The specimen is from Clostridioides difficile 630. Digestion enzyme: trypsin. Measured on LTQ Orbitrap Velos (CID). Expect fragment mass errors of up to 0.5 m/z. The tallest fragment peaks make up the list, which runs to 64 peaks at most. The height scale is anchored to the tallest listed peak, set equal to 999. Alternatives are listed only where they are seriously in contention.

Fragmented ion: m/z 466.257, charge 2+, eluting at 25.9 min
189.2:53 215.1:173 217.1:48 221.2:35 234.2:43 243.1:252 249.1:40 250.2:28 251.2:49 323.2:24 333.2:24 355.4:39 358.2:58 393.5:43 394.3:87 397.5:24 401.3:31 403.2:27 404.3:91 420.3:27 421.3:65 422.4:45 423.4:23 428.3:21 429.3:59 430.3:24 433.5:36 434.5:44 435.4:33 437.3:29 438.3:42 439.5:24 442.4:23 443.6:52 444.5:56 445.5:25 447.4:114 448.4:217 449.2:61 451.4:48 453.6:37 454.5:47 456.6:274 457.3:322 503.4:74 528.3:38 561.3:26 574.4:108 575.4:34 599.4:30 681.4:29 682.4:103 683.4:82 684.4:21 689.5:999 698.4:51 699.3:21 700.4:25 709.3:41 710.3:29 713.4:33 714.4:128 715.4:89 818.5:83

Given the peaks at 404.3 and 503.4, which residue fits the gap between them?
Taking the difference yields 99.1, in agreement with valine (V), residue mass 99.1.

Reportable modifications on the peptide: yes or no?
No, none.

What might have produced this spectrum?
LEDAVAVSK, very high

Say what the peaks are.
215.1 a2 | 217.1 y2-NH3 | 234.2 y2 | 243.1 b2 | 333.2 y3 | 358.2 b3 | 404.3 y4 | 429.3 b4 | 430.3 b4 isotope | 457.3 prec-H2O²⁺ | 503.4 y5 | 528.3 b5 | 574.4 y6 | 575.4 y6 isotope | 599.4 b6 | 689.5 y7 | 698.4 b7 | 699.3 b7 isotope | 818.5 y8